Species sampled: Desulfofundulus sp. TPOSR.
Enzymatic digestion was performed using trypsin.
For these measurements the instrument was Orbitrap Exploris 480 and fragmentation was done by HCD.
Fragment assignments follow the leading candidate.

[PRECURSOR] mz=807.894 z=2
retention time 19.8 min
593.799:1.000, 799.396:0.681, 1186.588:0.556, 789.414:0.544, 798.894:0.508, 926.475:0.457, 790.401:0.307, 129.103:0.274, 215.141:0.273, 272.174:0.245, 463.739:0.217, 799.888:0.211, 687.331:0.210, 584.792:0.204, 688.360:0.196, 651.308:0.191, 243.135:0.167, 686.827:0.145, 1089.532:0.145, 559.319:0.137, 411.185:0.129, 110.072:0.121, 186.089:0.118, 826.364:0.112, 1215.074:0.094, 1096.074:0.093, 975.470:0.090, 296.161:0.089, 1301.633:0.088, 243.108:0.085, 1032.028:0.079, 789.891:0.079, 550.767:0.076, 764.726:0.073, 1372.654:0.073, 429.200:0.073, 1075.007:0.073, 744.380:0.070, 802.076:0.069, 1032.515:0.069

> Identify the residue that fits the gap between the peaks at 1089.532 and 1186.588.
Peak-to-peak difference 97.056; matches proline (P), residue mass 97.053.

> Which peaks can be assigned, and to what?
110.072: immonium H | 215.141: a2 | 243.135: b2 | 272.174: y2 | 296.161: b3-H2O | 411.185: b4-H2O | 429.200: b4 | 463.739: y8²⁺ | 559.319: y5 | 584.792: y10-H2O²⁺ | 593.799: y10²⁺ | 651.308: y11²⁺ | 686.827: y12²⁺ | 687.331: y12²⁺+i | 688.360: y6 | 789.414: y7 | 798.894: precursor-H2O²⁺ | 799.396: precursor-H2O²⁺+i | 826.364: b7 | 926.475: y8 | 1089.532: y9 | 1186.588: y10 | 1301.633: y11 | 1372.654: y12

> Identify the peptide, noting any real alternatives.
ELADPYHTESSIPR
P(correct): 0.99

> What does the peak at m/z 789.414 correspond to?
At m/z 789.414: y7, corresponding to the last 7 residues (TESSIPR), charge 1+.

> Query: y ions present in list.
y2, y5, y6, y7, y8, y9, y10, y11 and y12.